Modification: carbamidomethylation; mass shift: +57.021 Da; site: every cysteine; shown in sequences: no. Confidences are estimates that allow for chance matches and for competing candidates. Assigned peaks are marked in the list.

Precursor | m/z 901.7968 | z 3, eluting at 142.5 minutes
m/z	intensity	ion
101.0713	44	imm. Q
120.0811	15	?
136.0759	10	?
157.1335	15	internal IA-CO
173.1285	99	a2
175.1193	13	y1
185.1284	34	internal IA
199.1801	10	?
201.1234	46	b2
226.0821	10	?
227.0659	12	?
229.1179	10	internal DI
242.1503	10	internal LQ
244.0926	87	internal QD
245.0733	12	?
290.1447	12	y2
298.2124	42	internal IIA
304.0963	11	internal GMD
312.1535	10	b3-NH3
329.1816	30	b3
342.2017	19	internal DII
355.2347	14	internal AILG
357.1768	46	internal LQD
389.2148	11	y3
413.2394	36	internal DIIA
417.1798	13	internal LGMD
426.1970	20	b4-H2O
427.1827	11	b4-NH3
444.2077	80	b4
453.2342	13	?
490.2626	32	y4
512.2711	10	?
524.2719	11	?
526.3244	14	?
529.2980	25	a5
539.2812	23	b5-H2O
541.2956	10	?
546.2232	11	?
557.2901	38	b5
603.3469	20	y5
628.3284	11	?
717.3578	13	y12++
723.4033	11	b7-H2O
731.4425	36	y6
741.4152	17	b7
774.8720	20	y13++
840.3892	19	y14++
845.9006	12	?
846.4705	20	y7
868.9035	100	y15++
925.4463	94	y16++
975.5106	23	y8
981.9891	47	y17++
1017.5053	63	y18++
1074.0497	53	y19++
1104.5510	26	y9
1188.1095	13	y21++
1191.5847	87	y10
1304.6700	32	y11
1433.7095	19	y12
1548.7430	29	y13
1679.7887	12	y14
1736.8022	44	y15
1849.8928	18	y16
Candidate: SLQDIIAILGMDELSEEDKLTVS[+27.9949]R - fairly confident, 90%
Matched intensity: 91%; Bond coverage: 22 of 23; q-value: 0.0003; Protein: ATP synthase F(1) complex catalytic subunit beta, mitochondrial (Atp5f1b, P56480); Residues: 433-456; Protein's organism: Mus musculus

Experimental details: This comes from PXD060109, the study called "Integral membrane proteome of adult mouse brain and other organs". Species sampled: Mus musculus. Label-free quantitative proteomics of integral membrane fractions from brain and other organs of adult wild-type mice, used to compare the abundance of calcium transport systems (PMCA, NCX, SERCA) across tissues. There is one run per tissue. The protease here was trypsin.